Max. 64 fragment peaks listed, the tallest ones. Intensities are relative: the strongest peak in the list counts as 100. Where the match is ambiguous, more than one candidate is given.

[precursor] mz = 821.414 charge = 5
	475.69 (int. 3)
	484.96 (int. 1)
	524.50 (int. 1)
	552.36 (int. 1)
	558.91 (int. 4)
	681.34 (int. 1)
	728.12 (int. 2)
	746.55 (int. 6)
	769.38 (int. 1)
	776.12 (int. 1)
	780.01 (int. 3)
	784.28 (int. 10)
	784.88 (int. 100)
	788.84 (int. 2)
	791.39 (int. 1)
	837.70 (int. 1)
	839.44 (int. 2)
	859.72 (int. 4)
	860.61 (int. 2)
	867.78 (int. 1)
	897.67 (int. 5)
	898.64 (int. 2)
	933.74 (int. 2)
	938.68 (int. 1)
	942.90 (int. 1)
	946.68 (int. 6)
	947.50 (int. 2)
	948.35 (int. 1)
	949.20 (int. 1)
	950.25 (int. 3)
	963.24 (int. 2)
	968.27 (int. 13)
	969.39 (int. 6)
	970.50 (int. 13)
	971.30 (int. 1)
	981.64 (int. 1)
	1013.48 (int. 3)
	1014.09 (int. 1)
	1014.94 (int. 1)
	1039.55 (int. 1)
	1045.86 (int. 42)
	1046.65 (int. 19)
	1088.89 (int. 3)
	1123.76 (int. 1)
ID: VHVSEEGTEPEAM(ox)LQVLGPKPALPAGTEDTAKEDAANRK via the M+1 peak, strong, 85%
Modified residues: oxidation on M13 | Intensity explained: 37% | Bonds covered: 6 of 38 | Source protein: Gelsolin (GSN, P06396) | Position in protein: 258-296 | Precursor neutral mass: 4102.034 Da (M+1 peak) | Stretches of unproven order: V1-E9, P10-E11, L14-V16, G18-K39
Peaks accounted for:
746.55 y_22(3+)
784.28 y_23(3+)
897.67 y_26(3+)
946.68 y_27(3+)
950.25 b_9-18
968.27 b_9
969.39 b_9 13C
970.50 y_28(3+)
1045.86 y_30(3+)

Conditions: Sample from Homo sapiens. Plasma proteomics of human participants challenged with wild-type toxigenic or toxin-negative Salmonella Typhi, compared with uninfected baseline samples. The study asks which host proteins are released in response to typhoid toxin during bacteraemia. Sample conditions: material: blood plasma, immunodepleted of 14 abundant proteins. Peptides were produced with trypsin as the protease. How were the spectra acquired? On LTQ Orbitrap Elite, using CID. Fragment m/z values are accurate only to about 0.5.